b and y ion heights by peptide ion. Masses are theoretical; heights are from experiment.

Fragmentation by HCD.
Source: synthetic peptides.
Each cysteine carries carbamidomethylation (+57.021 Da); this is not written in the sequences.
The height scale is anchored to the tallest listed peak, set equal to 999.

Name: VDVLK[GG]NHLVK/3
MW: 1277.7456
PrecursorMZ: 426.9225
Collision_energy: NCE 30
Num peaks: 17
147.113 609 y1
215.103 829 b2
246.181 350 y2
305.687 10 y5²⁺
314.171 70 b3
359.265 190 y3
426.756 280 y6²⁺
427.255 140 b4
483.298 999 y7²⁺
496.324 210 y4
517.293 20 b8²⁺
532.832 450 y8²⁺
590.346 679 y9²⁺
610.367 509 y5
852.505 669 y6
965.589 400 y7
1033.579 120 b8

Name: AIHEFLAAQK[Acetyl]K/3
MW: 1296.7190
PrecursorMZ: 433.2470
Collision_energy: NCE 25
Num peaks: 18
147.113 20 y1
185.128 20 b2
258.661 210 y4²⁺
294.179 180 y5²⁺
299.653 20 b5²⁺
317.218 250 y2
322.187 70 b3
356.195 50 b6²⁺
391.713 20 b7²⁺
445.277 350 y3
451.230 240 b4
516.314 999 y4
557.306 50 y9²⁺
587.351 899 y5
598.298 679 b5
700.435 20 y6
711.382 460 b6
782.420 240 b7

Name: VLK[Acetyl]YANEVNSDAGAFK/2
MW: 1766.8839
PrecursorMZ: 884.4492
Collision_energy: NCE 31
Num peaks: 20
147.113 70 y1
213.160 160 b2
294.181 150 y2
383.265 999 b3
422.240 230 y4
493.277 370 y5
519.249 40 y10²⁺
546.329 70 b4
608.304 100 y6
617.366 50 b5
695.336 190 y7
778.373 50 y14²⁺
809.379 480 y8
860.451 70 b7
908.447 400 y9
1037.490 200 y10
1151.533 480 y11
1222.570 699 y12
1385.633 629 y13
1555.739 90 y14

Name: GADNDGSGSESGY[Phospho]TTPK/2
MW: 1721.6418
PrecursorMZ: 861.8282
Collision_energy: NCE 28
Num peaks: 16
129.066 60 b2
244.093 190 b3
244.166 699 y2
345.213 220 y3
446.261 160 y4
473.163 220 b5
683.264 70 y13²⁺
689.291 100 y5
746.312 270 y6
833.344 639 y7
962.387 230 y8
1049.419 260 y9
1106.440 999 y10
1193.472 390 y11
1250.494 619 y12
1365.521 210 y13

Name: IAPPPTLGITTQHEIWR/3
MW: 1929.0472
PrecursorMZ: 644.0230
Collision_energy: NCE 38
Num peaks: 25
175.119 480 y1
185.128 250 b2
361.198 320 y2
370.696 400 y5²⁺
474.282 529 y3
485.249 80 y7²⁺
535.773 250 y8²⁺
592.315 110 y9²⁺
603.325 789 y4
620.825 300 y10²⁺
677.367 400 y11²⁺
727.891 340 y12²⁺
728.893 40 b14²⁺
740.384 989 y5
776.418 669 y13²⁺
824.944 999 y14²⁺
868.442 380 y6
873.470 30 y15²⁺
969.490 549 y7
1070.538 879 y8
1183.622 180 y9
1240.643 639 y10
1353.727 200 y11
1454.775 120 y12
1551.828 170 y13

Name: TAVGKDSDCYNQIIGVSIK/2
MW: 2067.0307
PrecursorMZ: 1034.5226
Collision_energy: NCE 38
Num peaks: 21
147.113 490 y1
173.092 869 b2
260.197 260 y2
272.160 140 b3
347.229 689 y3
446.297 160 y4
503.319 999 y5
572.304 80 b6
616.403 519 y6
659.336 40 b7
670.283 270 b12²⁺
729.487 160 y7
774.363 60 b8
857.545 50 y8
934.393 40 b9
948.480 40 y17²⁺
971.588 80 y9
1097.457 70 b10
1211.500 70 b11
1339.558 70 b12
1496.741 60 y13

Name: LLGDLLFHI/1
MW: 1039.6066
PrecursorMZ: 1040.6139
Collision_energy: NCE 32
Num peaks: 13
227.175 130 b2
269.161 999 y2
399.224 410 b4
416.229 420 y3
512.308 300 b5
529.313 180 y4
625.392 100 b6
642.397 110 y5
757.424 50 y6
772.460 80 b7
814.446 60 y7
909.519 260 b8
927.530 150 y8

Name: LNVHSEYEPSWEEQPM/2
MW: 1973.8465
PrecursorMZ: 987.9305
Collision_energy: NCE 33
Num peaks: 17
150.058 80 y1
228.134 30 b2
247.111 999 y2
327.203 20 b3
375.170 10 y3
464.262 130 b4
535.251 10 b9²⁺
551.294 80 b5
680.336 120 b6
843.400 150 b7
972.442 450 b8
1069.495 10 b9
1156.527 80 b10
1342.606 50 b11
1471.649 40 b12
1600.691 30 b13
1728.750 40 b14

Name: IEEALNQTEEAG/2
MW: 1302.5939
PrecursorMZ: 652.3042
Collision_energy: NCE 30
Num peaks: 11
147.076 863 y2
243.134 999 b2
276.119 166 y3
372.177 379 b3
443.214 711 b4
556.298 500 b5
670.341 197 b6
798.399 348 b7
899.447 151 b8
1028.490 227 b9
1157.532 151 b10